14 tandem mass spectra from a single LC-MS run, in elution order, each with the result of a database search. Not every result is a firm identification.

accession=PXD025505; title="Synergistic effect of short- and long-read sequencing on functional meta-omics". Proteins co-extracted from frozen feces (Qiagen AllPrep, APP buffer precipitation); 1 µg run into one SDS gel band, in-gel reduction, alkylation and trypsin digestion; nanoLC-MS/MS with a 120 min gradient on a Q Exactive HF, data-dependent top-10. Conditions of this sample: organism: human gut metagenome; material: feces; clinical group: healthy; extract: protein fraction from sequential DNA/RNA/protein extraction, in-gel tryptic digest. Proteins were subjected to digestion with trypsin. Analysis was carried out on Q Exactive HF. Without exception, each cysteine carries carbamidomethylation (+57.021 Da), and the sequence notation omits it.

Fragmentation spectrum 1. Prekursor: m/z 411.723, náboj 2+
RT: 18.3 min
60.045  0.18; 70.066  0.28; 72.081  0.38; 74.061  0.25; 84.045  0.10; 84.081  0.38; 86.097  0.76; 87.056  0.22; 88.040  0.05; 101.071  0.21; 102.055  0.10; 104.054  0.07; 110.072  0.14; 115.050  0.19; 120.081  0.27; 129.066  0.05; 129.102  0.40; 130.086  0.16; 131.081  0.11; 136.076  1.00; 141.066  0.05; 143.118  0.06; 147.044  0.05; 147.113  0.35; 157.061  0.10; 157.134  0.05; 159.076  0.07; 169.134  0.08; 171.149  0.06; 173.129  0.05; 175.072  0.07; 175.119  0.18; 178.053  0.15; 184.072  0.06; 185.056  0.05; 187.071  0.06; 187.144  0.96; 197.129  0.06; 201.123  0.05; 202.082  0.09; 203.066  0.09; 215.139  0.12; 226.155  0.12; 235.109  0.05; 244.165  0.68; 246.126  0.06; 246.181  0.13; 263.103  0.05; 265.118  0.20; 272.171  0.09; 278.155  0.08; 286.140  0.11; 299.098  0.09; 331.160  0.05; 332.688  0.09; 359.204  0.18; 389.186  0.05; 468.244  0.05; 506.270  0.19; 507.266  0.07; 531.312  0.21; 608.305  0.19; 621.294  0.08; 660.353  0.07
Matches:
1) TLTTQMK (prob. 0.55)
Interpreted peaks: a2 187.144, imm L/I 86.097, y1-H2O 129.102, imm K-NH3 84.081, y1 147.113, a1 74.061, imm Q 101.071, y5 608.305, y1-NH3 130.086, b2 215.139, imm Q-NH3 84.045, y2 278.155, y4 507.266, imm M 104.054, b2-H2O 197.129, y3-NH3 389.186, int. TTQ 331.160

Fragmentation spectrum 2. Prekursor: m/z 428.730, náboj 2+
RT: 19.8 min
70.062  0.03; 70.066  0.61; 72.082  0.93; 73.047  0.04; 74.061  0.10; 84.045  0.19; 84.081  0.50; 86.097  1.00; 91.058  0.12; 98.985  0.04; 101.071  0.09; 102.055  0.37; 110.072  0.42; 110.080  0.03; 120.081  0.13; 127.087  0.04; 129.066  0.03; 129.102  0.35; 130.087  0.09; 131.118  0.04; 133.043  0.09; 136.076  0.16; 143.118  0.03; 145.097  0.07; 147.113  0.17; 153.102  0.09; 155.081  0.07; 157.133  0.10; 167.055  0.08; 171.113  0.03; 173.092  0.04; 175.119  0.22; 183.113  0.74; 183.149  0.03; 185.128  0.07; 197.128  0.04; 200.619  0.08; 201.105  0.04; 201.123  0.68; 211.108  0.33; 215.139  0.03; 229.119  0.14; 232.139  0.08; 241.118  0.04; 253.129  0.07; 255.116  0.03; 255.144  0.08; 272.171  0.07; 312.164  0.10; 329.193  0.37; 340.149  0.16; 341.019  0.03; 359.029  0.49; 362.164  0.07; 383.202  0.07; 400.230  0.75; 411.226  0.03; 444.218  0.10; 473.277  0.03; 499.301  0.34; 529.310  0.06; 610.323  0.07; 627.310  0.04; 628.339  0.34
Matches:
1) EVEVAGPR (prob. 0.98)
PTMs: none
Interpreted peaks: imm V 72.082, y4 400.230, a2 201.123, imm P 70.066, y3 329.193, a1 102.055, y6 628.339, y5 499.301, b2-H2O 211.108, y1 175.119, imm E-H2O 84.045, b3-H2O 340.149, b2 229.119, y3-NH3 312.164, int. AG-CO 101.071, y2-NH3 255.144, y4(2+) 200.619, y4-NH3 383.202, int. GP 155.081, y2 272.171, int. GP-CO 127.087, int. VA 171.113, int. VA-CO 143.118, int. AG 129.066

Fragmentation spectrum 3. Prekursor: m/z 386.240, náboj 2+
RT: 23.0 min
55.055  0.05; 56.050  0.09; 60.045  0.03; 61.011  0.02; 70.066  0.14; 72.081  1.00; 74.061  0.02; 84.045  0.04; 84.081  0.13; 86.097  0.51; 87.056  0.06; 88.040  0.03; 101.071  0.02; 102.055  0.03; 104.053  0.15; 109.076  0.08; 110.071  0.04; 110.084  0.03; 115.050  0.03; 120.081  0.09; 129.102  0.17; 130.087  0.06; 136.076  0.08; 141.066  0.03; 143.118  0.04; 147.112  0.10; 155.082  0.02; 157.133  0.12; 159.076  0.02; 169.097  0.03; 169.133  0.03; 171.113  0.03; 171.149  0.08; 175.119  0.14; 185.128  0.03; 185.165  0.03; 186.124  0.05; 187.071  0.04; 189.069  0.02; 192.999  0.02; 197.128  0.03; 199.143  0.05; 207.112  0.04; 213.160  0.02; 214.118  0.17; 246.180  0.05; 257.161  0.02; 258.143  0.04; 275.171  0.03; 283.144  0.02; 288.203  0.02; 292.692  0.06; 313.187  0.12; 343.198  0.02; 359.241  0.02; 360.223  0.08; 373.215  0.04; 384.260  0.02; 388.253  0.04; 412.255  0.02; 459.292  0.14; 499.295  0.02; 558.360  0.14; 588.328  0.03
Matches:
1) GGVVVNVK (prob. 0.90)
PTMs: none
Interpreted peaks: imm V 72.081, b3 214.118, y1-H2O 129.102, y5 558.360, y4 459.292, imm K-NH3 84.081, b4 313.187, y1 147.112, int. VV-CO 171.149, y3 360.223, a2 87.056, y1-NH3 130.087, y2 246.180, a3 186.124, int. VV 199.143, b2 115.050, b5 412.255, a5 384.260, y3-NH3 343.198

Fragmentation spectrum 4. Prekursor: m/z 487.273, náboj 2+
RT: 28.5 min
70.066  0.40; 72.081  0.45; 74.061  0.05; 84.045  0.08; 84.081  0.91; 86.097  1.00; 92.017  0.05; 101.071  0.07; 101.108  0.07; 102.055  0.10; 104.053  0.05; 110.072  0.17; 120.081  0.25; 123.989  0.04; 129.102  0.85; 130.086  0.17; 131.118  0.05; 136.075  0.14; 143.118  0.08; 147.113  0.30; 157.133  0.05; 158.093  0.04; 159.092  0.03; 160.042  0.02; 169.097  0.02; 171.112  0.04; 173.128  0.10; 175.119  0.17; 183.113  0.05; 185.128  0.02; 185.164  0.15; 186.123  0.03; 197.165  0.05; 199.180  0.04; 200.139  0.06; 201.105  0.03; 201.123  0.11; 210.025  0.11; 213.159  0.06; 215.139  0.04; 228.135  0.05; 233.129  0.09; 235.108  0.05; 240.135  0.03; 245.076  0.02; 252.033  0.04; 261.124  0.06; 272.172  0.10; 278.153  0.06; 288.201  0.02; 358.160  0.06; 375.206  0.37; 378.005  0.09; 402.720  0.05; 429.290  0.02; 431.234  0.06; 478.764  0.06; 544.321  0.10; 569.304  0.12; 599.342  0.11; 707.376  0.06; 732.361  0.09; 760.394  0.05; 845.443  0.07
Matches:
1) KLDEIPMK (prob. 0.80)
Interpreted peaks: imm L/I 86.097, imm K-NH3 84.081, y1-H2O 129.102, imm P 70.066, y3 375.206, y1 147.113, y1-NH3 130.086, b5 599.342, imm E 102.055, y6 732.361, imm E-H2O 84.045, a1 101.108, y7 845.443, y2-NH3 261.124, prec-NH3(2+) 478.764, int. LDE 358.160, y2 278.153, imm M 104.053

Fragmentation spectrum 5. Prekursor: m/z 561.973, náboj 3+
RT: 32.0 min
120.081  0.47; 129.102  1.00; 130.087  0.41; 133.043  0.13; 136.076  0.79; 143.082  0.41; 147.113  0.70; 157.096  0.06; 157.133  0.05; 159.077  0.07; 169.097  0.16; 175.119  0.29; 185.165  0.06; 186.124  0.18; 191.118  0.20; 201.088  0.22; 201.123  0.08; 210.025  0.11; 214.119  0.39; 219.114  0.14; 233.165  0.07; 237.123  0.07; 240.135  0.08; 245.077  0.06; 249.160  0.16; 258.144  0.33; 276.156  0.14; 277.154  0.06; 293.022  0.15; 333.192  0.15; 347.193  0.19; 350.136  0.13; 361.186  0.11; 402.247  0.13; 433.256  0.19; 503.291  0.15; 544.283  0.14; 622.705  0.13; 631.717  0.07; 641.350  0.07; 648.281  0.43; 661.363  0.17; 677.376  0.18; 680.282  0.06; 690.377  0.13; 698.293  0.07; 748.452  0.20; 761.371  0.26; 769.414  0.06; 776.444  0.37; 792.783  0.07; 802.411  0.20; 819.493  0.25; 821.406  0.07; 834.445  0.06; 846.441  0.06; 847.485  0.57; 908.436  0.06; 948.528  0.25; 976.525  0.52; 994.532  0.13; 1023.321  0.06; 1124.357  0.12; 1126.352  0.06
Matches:
1) KAELQAQIDANNAAVK (prob. 0.55)
Interpreted peaks: y1-H2O 129.102, y1 147.113, y1-NH3 130.087, y8 802.411, b6 641.350, b5-NH3(2+) 277.154, b7 769.414
Probably co-isolated: HGCLETYCSATGVAR (3+), giving y1 175.119, y4 402.247, y5 503.291, y7 661.363, b6 698.293

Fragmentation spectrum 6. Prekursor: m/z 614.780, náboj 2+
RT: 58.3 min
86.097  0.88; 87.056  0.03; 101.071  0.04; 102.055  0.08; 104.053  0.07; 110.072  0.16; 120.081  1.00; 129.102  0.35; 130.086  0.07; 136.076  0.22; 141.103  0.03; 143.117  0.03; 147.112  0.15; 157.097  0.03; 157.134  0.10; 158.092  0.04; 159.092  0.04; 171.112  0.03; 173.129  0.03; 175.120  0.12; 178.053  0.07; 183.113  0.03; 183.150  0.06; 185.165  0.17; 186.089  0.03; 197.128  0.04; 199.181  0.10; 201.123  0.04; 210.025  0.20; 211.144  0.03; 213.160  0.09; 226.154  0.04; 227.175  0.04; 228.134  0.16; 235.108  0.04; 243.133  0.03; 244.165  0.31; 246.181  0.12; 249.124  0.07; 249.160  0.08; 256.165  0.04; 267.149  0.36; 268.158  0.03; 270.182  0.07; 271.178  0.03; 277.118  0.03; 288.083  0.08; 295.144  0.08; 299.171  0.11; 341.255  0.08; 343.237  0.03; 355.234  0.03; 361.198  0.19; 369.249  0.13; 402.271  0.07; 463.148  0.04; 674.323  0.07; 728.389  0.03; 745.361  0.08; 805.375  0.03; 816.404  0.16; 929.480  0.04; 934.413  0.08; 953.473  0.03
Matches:
1) FFESMDEVPK (prob. 0.65)
Interpreted peaks: imm F 120.081, a2 267.149, y1-H2O 129.102, y2 244.165, y1 147.112, imm E 102.055, y8 934.413, b2 295.144, imm M 104.053, y1-NH3 130.086, y2-H2O 226.154, int. ESMD 463.148, y7 805.375, y3 343.237

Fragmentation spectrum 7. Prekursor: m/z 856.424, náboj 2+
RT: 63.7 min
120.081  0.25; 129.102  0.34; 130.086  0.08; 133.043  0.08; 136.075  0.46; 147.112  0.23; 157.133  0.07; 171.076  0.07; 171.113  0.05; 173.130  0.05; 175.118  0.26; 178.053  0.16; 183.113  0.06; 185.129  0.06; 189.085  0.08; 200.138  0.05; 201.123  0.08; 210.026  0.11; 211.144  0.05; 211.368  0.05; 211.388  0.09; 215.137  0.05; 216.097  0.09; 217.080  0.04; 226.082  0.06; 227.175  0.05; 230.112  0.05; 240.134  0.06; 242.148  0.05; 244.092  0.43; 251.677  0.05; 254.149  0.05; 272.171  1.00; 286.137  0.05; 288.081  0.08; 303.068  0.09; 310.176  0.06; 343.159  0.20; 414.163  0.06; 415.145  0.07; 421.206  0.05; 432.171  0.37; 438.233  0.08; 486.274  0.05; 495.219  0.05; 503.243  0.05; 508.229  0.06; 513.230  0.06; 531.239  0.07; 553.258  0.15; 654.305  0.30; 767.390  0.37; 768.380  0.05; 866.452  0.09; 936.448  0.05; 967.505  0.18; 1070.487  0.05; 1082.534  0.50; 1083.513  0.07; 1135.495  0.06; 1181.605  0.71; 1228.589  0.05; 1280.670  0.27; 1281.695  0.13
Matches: unassigned

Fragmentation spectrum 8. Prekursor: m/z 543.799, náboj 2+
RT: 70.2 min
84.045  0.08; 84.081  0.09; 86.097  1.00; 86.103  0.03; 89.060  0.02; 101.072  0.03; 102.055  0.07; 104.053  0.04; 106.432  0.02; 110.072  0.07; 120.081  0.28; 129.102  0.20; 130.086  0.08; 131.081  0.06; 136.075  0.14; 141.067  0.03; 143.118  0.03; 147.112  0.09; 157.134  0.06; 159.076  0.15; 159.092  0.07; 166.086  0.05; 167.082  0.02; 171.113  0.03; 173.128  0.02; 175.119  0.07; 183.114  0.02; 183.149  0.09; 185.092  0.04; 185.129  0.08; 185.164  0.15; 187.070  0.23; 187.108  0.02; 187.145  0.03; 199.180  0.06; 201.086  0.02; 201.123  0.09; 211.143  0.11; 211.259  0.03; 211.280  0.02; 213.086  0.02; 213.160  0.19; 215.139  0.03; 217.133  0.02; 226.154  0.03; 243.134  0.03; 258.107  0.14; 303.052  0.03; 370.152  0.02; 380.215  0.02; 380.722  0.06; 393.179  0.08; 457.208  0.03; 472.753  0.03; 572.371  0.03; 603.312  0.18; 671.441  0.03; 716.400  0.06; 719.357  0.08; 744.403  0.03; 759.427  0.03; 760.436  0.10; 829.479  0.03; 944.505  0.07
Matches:
1) DAALLPIMDK (prob. 0.80)
Interpreted peaks: imm L/I 86.097, b2 187.070, y1-H2O 129.102, y5 603.312, a2 159.076, b3 258.107, int. LP 211.143, int. LP-CO 183.149, y1 147.112, imm K-NH3 84.081, y1-NH3 130.086, int. AL 185.129, y3 393.179, int. AL-CO 157.134, y6 716.400, imm M 104.053, int. PIMD 457.208, y7 829.479

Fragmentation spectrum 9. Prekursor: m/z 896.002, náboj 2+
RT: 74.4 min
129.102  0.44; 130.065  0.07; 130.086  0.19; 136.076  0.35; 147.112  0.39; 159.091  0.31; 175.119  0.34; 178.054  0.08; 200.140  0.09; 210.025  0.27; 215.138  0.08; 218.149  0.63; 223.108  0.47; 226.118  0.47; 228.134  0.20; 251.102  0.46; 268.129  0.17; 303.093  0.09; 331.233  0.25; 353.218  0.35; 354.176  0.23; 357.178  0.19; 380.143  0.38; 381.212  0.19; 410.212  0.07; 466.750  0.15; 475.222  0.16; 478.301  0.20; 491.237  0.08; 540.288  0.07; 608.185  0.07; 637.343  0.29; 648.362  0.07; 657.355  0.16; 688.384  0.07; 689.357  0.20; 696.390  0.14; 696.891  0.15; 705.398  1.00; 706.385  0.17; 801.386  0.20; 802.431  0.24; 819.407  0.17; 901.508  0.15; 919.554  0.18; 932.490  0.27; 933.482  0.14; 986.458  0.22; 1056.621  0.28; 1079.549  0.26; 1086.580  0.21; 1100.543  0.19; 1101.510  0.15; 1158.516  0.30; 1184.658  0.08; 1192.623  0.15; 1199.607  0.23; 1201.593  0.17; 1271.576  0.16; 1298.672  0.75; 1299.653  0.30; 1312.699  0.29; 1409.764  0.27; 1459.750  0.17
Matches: unknown

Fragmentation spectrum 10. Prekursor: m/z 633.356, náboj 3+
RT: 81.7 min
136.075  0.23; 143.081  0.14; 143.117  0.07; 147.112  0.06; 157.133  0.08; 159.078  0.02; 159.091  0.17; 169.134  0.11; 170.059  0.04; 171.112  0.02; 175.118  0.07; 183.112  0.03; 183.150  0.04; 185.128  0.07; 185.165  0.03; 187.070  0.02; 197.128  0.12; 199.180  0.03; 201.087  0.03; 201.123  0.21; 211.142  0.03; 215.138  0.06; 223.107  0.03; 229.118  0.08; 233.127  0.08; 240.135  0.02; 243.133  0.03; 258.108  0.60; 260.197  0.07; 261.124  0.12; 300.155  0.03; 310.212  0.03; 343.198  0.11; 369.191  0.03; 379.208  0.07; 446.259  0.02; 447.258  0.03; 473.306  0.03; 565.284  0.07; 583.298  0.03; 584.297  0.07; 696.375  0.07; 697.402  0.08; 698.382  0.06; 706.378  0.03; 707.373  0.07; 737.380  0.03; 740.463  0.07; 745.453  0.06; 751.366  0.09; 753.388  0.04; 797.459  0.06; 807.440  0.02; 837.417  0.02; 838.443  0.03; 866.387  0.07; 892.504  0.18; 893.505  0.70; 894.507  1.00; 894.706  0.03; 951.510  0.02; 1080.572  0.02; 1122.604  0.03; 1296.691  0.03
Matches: unknown

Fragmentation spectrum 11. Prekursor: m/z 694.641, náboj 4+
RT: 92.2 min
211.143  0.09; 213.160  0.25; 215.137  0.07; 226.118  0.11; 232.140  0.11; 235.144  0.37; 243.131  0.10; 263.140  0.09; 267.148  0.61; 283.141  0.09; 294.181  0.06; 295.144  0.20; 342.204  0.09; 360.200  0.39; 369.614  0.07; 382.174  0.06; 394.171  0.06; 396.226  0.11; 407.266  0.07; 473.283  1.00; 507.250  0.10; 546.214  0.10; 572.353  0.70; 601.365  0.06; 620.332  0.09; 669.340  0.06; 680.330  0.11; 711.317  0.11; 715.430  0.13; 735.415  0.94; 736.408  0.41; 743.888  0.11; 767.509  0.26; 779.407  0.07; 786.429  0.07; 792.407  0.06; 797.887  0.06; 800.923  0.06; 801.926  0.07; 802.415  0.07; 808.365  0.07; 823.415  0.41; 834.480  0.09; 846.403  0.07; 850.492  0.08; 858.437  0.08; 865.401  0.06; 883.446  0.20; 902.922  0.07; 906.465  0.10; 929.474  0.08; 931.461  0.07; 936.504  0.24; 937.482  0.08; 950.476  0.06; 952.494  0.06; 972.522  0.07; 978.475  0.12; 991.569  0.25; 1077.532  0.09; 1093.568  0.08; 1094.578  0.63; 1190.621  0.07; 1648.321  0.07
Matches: none found

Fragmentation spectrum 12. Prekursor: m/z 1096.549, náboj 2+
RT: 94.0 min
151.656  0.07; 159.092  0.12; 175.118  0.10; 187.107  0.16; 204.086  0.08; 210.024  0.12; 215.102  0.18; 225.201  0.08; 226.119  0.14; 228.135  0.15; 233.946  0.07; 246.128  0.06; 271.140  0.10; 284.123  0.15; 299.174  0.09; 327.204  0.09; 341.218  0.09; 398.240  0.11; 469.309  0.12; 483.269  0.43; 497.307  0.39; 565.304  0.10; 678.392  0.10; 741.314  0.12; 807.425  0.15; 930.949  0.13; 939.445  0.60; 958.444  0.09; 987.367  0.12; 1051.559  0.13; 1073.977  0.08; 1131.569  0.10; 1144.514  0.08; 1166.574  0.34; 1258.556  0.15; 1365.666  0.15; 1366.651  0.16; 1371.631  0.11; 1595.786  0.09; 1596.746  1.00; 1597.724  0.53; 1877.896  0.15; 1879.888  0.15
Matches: unknown

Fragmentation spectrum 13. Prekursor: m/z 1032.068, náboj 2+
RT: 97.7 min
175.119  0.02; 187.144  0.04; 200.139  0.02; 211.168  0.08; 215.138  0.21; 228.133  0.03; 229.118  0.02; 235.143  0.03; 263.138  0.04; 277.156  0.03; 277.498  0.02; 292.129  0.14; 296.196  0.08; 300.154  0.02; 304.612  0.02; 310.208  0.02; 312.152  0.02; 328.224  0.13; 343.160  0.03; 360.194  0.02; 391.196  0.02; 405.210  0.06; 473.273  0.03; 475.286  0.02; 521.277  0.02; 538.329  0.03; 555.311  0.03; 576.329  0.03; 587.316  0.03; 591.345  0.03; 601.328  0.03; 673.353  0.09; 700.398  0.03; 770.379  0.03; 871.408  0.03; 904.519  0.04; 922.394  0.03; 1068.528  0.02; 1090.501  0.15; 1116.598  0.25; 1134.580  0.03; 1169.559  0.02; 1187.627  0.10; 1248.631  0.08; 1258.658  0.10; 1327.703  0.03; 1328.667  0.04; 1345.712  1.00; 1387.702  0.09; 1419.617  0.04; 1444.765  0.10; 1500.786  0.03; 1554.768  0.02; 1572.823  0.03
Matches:
1) TLLYQVPGGMLSNLTSQLK (prob. 0.90)
PTMs: none
Interpreted peaks: y13 1345.712, y10-H2O 1116.598, b2 215.138, int. YQ 292.129, b3 328.224, y14 1444.765, y13(2+) 673.353, y12 1248.631, int. LYQ 405.210, a2 187.144, y13-NH3 1328.667, y15 1572.823, int. QV 228.133, b5-H2O 601.328, y13-H2O 1327.703, y11-H2O(2+) 587.316, b4-H2O 473.273, b6-H2O 700.398, y5 576.329, int. YQV 391.196, b3-H2O 310.208, y4 475.286, int. QV-CO 200.139

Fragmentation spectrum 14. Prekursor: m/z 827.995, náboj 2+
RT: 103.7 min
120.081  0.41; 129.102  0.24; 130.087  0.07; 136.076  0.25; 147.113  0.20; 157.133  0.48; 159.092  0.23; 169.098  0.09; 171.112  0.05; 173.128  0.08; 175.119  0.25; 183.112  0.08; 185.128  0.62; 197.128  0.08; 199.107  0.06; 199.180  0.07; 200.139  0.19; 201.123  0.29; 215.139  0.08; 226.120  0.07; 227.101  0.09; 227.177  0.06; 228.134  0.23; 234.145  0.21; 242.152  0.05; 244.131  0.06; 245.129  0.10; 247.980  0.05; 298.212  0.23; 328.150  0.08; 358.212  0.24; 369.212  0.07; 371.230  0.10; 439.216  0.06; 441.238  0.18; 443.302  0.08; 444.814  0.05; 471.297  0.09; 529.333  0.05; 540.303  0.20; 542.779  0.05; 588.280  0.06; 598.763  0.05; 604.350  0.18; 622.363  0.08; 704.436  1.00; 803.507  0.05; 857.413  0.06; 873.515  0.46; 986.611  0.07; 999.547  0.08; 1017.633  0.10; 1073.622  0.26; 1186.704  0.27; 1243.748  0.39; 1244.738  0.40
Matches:
1) AILNPETLVPFLISK (prob. 0.98)
PTMs: none
Interpreted peaks: y6 704.436, b2 185.128, a2 157.133, imm F 120.081, y1-H2O 129.102, int. PFL 358.212, b3 298.212, y2 234.145, int. PETLV 540.303, y1 147.113, int. PETL 441.238, y9 1017.633, int. PFLI 471.297, int. PET 328.150, y11(2+) 622.363, y1-NH3 130.087, y7 803.507